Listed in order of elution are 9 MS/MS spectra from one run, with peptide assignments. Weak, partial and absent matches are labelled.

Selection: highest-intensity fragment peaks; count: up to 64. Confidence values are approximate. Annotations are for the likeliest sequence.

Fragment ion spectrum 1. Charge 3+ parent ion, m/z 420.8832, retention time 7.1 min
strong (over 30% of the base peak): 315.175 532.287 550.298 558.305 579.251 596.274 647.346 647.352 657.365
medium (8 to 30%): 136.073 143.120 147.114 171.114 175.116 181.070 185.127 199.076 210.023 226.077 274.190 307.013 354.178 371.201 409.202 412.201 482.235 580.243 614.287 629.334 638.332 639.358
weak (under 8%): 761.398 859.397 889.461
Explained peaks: 647.352 -> y5, 596.274 -> b5-H2O, 315.175 -> y5-H2O^2+, 550.298 -> y4, 532.287 -> y4-H2O, 274.190 -> y2, 482.235 -> b4-H2O, 614.287 -> b5, 175.116 -> y1, 354.178 -> b3-H2O, 371.201 -> NKQ internal, 629.334 -> y5-H2O, 889.461 -> y7, 761.398 -> y6
Interpretation: ENKQNPEFVR 0.98
Calculated mass: 1259.6258 Da
Matched intensity: 47%
Residues the ladder does not order: E1-K3, E7-F8

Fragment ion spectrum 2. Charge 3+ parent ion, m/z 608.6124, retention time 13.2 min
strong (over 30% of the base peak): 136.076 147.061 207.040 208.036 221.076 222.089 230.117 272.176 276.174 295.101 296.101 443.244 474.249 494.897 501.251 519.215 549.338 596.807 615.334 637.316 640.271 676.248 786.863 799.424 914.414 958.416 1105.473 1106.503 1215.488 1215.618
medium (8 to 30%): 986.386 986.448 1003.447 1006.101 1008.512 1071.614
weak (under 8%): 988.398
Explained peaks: 136.076 -> imm. Y, 272.176 -> y2, 986.448 -> y8-NH3, 1003.447 -> y8
Interpretation: YDIGSLGDDTQNSWPR 0.50

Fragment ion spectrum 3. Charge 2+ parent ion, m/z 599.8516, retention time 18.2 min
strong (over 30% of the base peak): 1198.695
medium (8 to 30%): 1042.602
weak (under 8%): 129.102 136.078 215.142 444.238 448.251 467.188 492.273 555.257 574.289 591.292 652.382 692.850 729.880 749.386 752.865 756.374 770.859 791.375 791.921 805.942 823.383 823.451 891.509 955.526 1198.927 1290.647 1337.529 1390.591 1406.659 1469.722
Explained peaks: 1198.695 -> precursor, 1042.602 -> y9, 129.102 -> a2, 448.251 -> y4, 955.526 -> b9
Interpretation: GVPLRVEFGPK 0.60

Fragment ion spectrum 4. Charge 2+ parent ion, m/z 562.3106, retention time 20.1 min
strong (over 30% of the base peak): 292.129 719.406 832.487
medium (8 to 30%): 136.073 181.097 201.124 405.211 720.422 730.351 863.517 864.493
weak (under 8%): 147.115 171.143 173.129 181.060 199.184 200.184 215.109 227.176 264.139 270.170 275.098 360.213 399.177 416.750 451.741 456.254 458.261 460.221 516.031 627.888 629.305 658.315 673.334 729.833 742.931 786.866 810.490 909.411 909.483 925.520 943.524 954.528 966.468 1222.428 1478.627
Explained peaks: 719.406 -> y6, 292.129 -> b2, 832.487 -> y7, 136.073 -> imm. Y, 405.211 -> b3, 264.139 -> a2, 460.221 -> PAYQ internal, 147.115 -> y1, 275.098 -> b2-NH3, 360.213 -> y6^2+, 416.750 -> y7^2+, 943.524 -> y8-NH3
Interpretation: YQLPAYQLK 0.30

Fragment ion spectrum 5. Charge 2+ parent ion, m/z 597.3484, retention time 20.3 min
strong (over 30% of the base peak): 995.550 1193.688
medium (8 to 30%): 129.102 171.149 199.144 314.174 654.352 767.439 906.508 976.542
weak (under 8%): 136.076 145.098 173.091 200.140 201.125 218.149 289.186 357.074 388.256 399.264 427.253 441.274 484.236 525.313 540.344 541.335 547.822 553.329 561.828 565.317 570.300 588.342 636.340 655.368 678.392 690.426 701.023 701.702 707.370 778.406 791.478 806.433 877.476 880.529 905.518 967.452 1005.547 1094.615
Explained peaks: 1193.688 -> precursor, 976.542 -> b9, 129.102 -> y1-H2O, 289.186 -> y3, 905.518 -> b8, 218.149 -> y2, 690.426 -> b6, 200.140 -> b2, 136.076 -> imm. Y, 201.125 -> y2-NH3, 588.342 -> precursor-H2O^2+
Interpretation: KAITYLQSAAK 0.45; else LAEILQEHIK 0.10

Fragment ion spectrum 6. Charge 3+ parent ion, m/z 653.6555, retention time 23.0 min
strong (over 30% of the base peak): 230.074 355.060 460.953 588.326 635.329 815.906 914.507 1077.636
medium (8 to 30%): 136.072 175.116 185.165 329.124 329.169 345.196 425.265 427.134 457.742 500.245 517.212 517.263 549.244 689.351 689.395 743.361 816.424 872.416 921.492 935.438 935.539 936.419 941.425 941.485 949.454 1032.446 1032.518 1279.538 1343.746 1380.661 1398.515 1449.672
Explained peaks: 230.074 -> b2, 588.326 -> y4, 815.906 -> y13^2+, 175.116 -> y1, 345.196 -> y5^2+, 425.265 -> y3, 949.454 -> y7-NH3
Interpretation: DNVPHVSLMNYTYLHR 0.85
Calculated mass: 1957.9469 Da
Matched intensity: 23%
Residues the ladder does not order: D1-N2, P4-Y11, L14-H15

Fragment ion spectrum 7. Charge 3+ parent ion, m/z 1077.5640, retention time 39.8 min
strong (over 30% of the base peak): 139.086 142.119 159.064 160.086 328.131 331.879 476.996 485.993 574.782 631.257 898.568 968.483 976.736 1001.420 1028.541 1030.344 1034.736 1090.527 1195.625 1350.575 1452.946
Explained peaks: no ion series assigned
Interpretation: no confident match

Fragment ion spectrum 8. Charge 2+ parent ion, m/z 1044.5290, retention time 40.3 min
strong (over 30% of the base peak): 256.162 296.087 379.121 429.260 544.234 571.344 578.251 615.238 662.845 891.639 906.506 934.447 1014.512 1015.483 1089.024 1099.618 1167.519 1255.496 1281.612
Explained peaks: no ion series assigned
Interpretation: unknown

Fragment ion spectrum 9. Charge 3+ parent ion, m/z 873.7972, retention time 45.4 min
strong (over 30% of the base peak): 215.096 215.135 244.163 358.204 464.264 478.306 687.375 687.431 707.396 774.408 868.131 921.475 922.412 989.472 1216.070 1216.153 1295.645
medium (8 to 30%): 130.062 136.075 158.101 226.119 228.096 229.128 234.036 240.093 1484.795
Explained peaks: 921.475 -> y8, 774.408 -> y7, 989.472 -> b8, 687.375 -> y6, 136.075 -> imm. Y
Interpretation: KYTNFTSFTPLLATLFSLGNVER 0.60

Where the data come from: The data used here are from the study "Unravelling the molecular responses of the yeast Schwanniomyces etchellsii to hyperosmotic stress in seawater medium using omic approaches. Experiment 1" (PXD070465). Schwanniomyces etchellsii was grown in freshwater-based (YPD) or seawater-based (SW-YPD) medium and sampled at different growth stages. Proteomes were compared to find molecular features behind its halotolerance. The digestion used trypsin. Mass spectrometer: TripleTOF 6600+.